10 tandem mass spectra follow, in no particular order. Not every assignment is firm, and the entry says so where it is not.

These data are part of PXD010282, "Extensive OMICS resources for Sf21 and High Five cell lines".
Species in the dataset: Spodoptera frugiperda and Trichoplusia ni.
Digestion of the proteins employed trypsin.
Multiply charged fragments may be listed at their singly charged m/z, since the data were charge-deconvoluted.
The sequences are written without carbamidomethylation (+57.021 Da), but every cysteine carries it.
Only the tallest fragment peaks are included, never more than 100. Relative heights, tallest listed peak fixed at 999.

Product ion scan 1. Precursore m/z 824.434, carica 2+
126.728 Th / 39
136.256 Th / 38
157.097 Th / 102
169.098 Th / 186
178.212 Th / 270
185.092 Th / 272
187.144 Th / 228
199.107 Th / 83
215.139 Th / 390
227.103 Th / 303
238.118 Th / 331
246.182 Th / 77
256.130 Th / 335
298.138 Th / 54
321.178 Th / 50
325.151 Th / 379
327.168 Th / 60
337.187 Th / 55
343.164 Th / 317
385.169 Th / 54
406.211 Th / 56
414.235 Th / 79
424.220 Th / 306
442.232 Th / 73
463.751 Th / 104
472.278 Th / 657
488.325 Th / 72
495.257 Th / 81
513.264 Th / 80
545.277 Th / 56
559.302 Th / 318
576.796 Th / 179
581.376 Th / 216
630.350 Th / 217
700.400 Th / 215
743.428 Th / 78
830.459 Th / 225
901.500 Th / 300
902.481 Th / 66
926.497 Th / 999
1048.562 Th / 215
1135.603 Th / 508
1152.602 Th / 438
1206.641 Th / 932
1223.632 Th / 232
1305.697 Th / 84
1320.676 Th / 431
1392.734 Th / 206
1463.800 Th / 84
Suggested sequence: SPASVASFASIASPEVK
Estimated confidence: very high
Calculated mass: 1646.8516 Da | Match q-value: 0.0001
Fragment matches:
a2 157.10
int PA 169.10
b2 185.09
int PE-CO 199.11
int PE 227.10
b3-H2O 238.12
y2 246.18
b3 256.13
b4-H2O 325.15
b4 343.16
a5 414.24
b5-H2O 424.22
b5 442.23
y4 472.28
b6-H2O 495.26
b6 513.26
y5 559.30
y6 630.35
y7 743.43
y8 830.46
y9 901.50
y10 1048.56
y11 1135.60
y12 1206.64
y13 1305.70
y14 1392.73
y15 1463.80

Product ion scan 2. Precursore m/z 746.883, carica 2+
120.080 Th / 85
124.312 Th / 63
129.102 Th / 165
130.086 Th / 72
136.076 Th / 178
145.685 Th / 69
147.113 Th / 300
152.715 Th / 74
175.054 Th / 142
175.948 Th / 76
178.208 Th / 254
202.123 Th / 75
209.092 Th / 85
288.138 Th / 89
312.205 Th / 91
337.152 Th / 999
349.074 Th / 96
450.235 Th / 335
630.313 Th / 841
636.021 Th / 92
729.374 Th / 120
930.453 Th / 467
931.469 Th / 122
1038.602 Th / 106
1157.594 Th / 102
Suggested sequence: [-17.0265]-QPQLLSNVPEEQK
Estimated confidence: very high
Calculated mass: 1491.7569 Da | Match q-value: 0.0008
Fragment matches:
y1-H2O 129.10
y1-NH3 130.09
y1 147.11
b2 209.09
b3 337.15
b4 450.24
y5 630.31
y6 729.37
y8 930.45

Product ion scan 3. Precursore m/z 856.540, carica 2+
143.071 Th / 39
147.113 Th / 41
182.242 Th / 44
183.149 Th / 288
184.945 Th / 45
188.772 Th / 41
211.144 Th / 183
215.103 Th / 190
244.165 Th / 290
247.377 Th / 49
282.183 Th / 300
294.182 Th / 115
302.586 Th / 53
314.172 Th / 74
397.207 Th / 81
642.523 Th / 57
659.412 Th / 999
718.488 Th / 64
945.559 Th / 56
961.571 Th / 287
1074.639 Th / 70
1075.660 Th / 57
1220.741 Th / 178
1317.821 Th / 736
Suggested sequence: ALPLPPVVVLLQDLPK
Estimated confidence: high
Calculated mass: 1711.0648 Da | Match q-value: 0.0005
Fragment matches:
y1 147.11
int LP-CO 183.15
int LP 211.14
y2 244.17
b3 282.18
int PPV 294.18
y12²⁺ 659.41
y11 1220.74
y12 1317.82

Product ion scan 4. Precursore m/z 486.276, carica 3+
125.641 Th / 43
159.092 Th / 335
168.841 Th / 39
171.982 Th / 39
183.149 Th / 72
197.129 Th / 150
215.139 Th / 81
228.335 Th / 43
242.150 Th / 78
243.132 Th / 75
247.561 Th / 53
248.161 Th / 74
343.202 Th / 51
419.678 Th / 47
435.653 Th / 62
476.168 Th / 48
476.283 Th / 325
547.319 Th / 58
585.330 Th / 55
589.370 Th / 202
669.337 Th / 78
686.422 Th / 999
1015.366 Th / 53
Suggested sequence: EILQTWPLTTVR
Estimated confidence: high
Calculated mass: 1455.8086 Da | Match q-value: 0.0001
Fragment matches:
Imm-W 159.09
a2 215.14
int LQ 242.15
b2 243.13
y4 476.28
b5 585.33
y5 589.37
y6 686.42

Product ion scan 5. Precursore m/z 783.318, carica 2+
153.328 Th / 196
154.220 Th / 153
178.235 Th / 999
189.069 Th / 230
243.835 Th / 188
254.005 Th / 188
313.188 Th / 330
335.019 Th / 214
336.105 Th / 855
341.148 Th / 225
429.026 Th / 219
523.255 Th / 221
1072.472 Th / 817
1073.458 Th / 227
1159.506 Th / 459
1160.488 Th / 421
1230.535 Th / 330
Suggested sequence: MGM[+15.9949]ASGSFEESMSAK
Estimated confidence: moderate
Other candidates: M[+15.9949]GMASGSFEESMSAK (very low)
Fragment matches, assuming the first:
b2 189.07
b3 336.11
y5 523.26
y10 1072.47
y11 1159.51
y12 1230.54

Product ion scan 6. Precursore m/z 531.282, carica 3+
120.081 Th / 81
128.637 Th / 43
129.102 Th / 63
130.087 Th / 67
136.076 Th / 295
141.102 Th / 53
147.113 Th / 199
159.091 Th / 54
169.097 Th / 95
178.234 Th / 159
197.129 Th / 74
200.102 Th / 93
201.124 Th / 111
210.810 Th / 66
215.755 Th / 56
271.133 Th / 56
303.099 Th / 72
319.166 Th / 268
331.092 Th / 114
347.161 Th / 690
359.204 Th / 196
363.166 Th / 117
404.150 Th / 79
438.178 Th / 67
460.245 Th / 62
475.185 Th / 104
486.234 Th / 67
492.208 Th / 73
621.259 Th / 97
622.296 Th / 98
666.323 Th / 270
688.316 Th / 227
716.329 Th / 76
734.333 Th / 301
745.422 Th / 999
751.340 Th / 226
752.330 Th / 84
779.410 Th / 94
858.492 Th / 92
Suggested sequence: EEYAQLISQAQAIK
Estimated confidence: high
Calculated mass: 1590.8253 Da | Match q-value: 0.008
Fragment matches:
y1-H2O 129.10
y1-NH3 130.09
Imm-Y 136.08
y1 147.11
int YAQ 363.17
b3-H2O 404.15
b4-H2O 475.19
int EYAQ 492.21
b5 621.26
b6-H2O 716.33
b6 734.33
y7 745.42
y8 858.49

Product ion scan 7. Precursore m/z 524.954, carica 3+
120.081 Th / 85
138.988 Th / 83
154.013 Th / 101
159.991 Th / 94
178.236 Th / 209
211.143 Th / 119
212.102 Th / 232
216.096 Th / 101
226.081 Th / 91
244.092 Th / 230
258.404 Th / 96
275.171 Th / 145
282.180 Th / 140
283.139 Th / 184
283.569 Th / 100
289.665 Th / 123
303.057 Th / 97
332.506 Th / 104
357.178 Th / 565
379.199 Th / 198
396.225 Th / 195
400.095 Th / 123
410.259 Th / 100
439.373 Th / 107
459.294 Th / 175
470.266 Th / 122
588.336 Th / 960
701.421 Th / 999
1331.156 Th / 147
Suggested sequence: NELLSSEVIEALQK
Estimated confidence: very high
Calculated mass: 1571.8407 Da | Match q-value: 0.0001
Fragment matches:
a2 216.10
b2-H2O 226.08
b2 244.09
y2 275.17
b3 357.18
y4 459.29
b4 470.27
y5 588.34
y6 701.42

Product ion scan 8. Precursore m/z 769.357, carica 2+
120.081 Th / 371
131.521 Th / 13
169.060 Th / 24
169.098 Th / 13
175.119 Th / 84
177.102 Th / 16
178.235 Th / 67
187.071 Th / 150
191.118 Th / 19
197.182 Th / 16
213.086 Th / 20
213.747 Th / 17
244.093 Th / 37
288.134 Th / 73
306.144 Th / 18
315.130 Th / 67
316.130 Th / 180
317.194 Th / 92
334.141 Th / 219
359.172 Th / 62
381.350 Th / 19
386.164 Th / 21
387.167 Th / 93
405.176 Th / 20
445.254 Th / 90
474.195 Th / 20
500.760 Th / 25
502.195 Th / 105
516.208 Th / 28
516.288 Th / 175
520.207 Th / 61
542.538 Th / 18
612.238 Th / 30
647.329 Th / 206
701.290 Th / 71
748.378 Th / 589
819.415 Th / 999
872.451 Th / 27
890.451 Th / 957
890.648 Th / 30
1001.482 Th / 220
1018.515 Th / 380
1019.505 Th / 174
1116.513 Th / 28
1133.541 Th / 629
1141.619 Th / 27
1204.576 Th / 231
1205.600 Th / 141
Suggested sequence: EGFADQAATMAQAAR
Estimated confidence: very high
Calculated mass: 1536.6991 Da | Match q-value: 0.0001
Fragment matches:
Imm-F 120.08
b2-H2O 169.06
y1 175.12
b2 187.07
int DQ 244.09
a3 306.14
int ADQ 315.13
b3-H2O 316.13
y3 317.19
b3 334.14
b4-H2O 387.17
b4 405.18
y4 445.25
b5-H2O 502.20
y5 516.29
b5 520.21
y6 647.33
b7-H2O 701.29
y7 748.38
y8 819.42
y9-H2O 872.45
y9 890.45
y10-NH3 1001.48
y10 1018.52
y11-NH3 1116.51
y11 1133.54
y12 1204.58

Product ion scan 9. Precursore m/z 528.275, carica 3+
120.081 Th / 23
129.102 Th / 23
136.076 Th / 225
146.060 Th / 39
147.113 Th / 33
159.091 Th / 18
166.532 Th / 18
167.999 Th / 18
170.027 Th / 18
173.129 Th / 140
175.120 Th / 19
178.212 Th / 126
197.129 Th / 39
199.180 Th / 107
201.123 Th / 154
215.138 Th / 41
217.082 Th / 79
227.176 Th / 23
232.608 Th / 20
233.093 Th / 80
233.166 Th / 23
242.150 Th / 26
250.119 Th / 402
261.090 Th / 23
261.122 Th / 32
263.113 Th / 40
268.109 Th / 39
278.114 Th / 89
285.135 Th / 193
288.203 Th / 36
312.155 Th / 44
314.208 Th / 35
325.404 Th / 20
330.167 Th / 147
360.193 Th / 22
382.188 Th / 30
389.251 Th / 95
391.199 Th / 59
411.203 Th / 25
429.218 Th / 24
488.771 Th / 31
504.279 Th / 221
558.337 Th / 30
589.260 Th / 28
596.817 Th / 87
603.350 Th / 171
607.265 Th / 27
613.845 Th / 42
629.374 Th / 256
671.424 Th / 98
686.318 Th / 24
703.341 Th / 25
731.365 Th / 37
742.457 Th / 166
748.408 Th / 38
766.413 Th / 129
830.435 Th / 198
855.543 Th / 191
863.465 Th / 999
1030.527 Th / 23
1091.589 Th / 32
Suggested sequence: YNLITDTTWNTLK
Estimated confidence: high
Calculated mass: 1581.8039 Da | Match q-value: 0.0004
Fragment matches:
y1-H2O 129.10
Imm-Y 136.08
y1 147.11
Imm-W 159.09
a2 250.12
b2-NH3 261.09
b2 278.11
int ITD-H2O 312.16
int ITD 330.17
b3 391.20
b4 504.28
y10²⁺ 596.82
y7 863.47

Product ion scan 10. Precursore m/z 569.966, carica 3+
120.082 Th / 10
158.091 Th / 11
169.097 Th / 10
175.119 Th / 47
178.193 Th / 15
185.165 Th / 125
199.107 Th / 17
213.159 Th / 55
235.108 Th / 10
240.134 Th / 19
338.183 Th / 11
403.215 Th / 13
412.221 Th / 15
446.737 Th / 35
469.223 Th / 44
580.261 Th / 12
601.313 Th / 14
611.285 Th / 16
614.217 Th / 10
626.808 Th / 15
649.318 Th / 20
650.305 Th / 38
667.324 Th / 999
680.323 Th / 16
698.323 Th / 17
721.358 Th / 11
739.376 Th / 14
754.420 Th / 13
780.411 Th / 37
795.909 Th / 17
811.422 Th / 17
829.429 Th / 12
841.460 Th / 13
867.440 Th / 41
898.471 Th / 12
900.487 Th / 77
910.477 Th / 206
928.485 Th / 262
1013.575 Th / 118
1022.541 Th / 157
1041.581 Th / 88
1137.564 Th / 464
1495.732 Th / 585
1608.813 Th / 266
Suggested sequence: VLSRPNSSSLPTMYR
Estimated confidence: very high
Calculated mass: 1706.8774 Da | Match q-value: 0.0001
Fragment matches:
y1-NH3 158.09
y1 175.12
a2 185.17
int PT 199.11
b2 213.16
y2 338.18
b8-H2O²⁺ 412.22
y3 469.22
y11²⁺ 626.81
y5-H2O 649.32
y5-NH3 650.31
y5 667.32
y13-H2O²⁺ 739.38
b7 754.42
y6 780.41
y14-H2O²⁺ 795.91
b8 841.46
y7 867.44
a9 900.49
b9-H2O 910.48
b9 928.49
a10 1013.58
b10 1041.58
y13 1495.73
y14 1608.81